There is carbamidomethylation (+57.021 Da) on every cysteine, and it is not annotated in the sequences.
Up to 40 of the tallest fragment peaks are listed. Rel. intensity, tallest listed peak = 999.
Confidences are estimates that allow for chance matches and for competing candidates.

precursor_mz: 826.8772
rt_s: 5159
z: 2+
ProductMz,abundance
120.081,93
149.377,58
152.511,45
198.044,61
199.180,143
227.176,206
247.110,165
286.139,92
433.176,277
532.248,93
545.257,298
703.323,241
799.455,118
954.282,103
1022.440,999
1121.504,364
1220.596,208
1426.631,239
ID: ADVM(ox)VVGFDGTPDGEK [0.90]
Elemental formula: C70H109N17O27S
Theoretical neutral mass: 1651.7400 Da
Matched intensity: 74%
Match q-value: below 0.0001
Measured neutral mass: 1651.740 Da
Residues the ladder does not order: A1-V3, G7-D9, G10-T11, P12-K16
What each peak is:
120.081: F immonium
247.110: int. VM(ox)
286.139: b3
433.176: b4
532.248: b5
545.257: y5
703.323: y7
1022.440: y10
1121.504: y11
1220.596: y12

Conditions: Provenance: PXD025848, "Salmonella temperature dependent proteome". Source species: Salmonella enterica subsp. enterica serovar Typhimurium str. 14028S. Sample conditions: strain: 14028s (NCTC 12023); genotype: wild type; material: whole cell lysate; treatment: growth temperature 20 °C; medium: LB medium. The proteins had been digested by trypsin. Run on Q Exactive.